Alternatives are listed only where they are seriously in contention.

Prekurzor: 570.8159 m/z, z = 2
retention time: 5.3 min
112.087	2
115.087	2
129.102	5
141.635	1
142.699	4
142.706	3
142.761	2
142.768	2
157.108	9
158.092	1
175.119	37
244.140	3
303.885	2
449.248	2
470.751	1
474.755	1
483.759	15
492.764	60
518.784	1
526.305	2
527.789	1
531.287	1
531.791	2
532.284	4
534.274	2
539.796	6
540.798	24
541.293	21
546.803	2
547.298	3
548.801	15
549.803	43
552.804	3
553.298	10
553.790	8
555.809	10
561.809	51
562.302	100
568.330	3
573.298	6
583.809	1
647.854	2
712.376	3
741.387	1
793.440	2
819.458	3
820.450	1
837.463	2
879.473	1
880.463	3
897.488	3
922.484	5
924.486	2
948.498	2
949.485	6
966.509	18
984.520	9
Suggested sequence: RSPARPATER - 99%
Chemical formula: C46H81N19O15
Precursor mass error: +1.1 ppm
Backbone bonds with an ion: 5 of 9
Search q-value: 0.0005
Species: Homo sapiens
Neutral mass: 1139.617 Da
Annotation:
* 112.09 = R-NH3 immonium
* 157.11 = y1-H2O
* 158.09 = y1-NH3
* 175.12 = y1
* 244.14 = b2
* 449.25 = y8²⁺
* 474.76 = b9-H2O²⁺
* 483.76 = b9²⁺
* 492.76 = y9²⁺
* 561.81 = prec-H2O²⁺
* 562.30 = prec-NH3²⁺
* 568.33 = b5
* 573.30 = y5
* 712.38 = y6-NH3
* 819.46 = b8-H2O
* 837.46 = b8
* 879.47 = y8-H2O
* 880.46 = y8-NH3
* 897.49 = y8
* 948.50 = b9-H2O
* 949.49 = b9-NH3
* 966.51 = b9
* 984.52 = y9

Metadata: The sample was sourced from Homo sapiens. The sample: material: right atrium biopsy; clinical group: mitral valve regurgitation; fraction: 6. Cleavage enzyme: trypsin. Instrument used: Q Exactive. Fragmentation used: HCD.